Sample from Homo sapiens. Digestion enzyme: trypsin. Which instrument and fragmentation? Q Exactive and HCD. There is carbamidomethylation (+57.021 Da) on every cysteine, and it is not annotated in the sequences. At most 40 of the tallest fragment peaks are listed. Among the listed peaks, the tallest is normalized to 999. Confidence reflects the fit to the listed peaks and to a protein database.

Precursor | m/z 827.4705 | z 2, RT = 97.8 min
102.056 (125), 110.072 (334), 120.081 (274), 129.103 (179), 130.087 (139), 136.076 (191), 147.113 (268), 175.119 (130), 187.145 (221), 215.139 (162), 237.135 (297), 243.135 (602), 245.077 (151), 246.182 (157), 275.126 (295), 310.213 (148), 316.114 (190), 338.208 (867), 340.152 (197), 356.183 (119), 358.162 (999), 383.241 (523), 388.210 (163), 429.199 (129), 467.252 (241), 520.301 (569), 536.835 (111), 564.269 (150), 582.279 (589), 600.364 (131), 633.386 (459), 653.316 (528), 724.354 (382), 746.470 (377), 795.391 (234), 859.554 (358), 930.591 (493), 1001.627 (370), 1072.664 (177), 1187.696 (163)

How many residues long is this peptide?
Number of residues: 15.

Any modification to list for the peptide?
Yes, this peptide has cyclisation to pyroglutamate on the N-terminus.

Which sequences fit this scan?
(pyro)-QILEDAAALIIHHVK (99%)

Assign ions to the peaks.
imm. E: 102.056
imm. H: 110.072
y1-H2O: 129.103
y1-NH3: 130.087
y1: 147.113
int. LE-CO: 215.139
int. HV: 237.135
int. LE: 243.135
int. ED: 245.077
y2: 246.182
int. HH: 275.126
a3: 310.213
int. EDA: 316.114
b3: 338.208
int. LED-H2O: 340.152
int. LED: 358.162
y3: 383.241
int. IHH: 388.210
int. LEDA: 429.199
b4: 467.252
y4: 520.301
y10 2+: 536.835
b5-H2O: 564.269
b5: 582.279
y5: 633.386
b6: 653.316
b7: 724.354
y6: 746.470
b8: 795.391
y7: 859.554
y8: 930.591
y9: 1001.627
y10: 1072.664
y11: 1187.696

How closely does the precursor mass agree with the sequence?
Compared with the calculated m/z (827.4698), the error amounts to +0.9 ppm.

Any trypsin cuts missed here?
None were missed.